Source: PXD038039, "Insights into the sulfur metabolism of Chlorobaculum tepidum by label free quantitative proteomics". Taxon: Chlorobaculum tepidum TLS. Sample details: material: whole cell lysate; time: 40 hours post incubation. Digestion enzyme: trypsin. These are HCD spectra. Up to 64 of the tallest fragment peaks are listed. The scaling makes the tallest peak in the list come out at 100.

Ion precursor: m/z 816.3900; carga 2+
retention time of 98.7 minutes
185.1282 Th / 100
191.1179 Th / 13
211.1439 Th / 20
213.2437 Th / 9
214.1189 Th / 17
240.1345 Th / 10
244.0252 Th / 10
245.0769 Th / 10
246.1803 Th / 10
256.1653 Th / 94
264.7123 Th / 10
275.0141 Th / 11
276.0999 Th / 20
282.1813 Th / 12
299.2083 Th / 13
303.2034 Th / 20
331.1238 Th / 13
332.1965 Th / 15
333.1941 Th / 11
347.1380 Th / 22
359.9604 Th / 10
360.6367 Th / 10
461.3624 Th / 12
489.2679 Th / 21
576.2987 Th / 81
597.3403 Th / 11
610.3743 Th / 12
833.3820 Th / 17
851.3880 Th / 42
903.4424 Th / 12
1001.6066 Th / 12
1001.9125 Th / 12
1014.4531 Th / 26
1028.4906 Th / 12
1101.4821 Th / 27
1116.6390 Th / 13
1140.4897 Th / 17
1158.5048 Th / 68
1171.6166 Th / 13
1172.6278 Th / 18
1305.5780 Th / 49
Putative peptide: LAAAFGSYGW(+31.99)SGEGVK
Certainty: 90%
PTMs: dioxidation on W10
Elemental formula: C74H106N18O24
Monoisotopic mass: 1630.7627 Da
Error: +1.7 ppm
Explained intensity: 67%
Backbone bonds with an ion: 11 of 15
Measured neutral mass: 1630.765 Da
Fragment assignments:
185.1282 Th / 100 <b2>
191.1179 Th / 13 <?>
211.1439 Th / 20 <?>
213.2437 Th / 9 <?>
214.1189 Th / 17 <internal AAA>
240.1345 Th / 10 <?>
244.0252 Th / 10 <?>
245.0769 Th / 10 <?>
246.1803 Th / 10 <y2>
256.1653 Th / 94 <b3>
264.7123 Th / 10 <?>
275.0141 Th / 11 <?>
276.0999 Th / 20 <internal GW(+31.99)>
282.1813 Th / 12 <?>
299.2083 Th / 13 <?>
303.2034 Th / 20 <y3>
331.1238 Th / 13 <internal SGEG>
332.1965 Th / 15 <?>
333.1941 Th / 11 <?>
347.1380 Th / 22 <?>
359.9604 Th / 10 <?>
360.6367 Th / 10 <?>
461.3624 Th / 12 <?>
489.2679 Th / 21 <y5>
576.2987 Th / 81 <y6>
597.3403 Th / 11 <?>
610.3743 Th / 12 <?>
833.3820 Th / 17 <y8-H2O>
851.3880 Th / 42 <y8>
903.4424 Th / 12 <?>
1001.6066 Th / 12 <?>
1001.9125 Th / 12 <?>
1014.4531 Th / 26 <y9>
1028.4906 Th / 12 <?>
1101.4821 Th / 27 <y10>
1116.6390 Th / 13 <?>
1140.4897 Th / 17 <y11-H2O>
1158.5048 Th / 68 <y11>
1171.6166 Th / 13 <?>
1172.6278 Th / 18 <?>
1305.5780 Th / 49 <y12>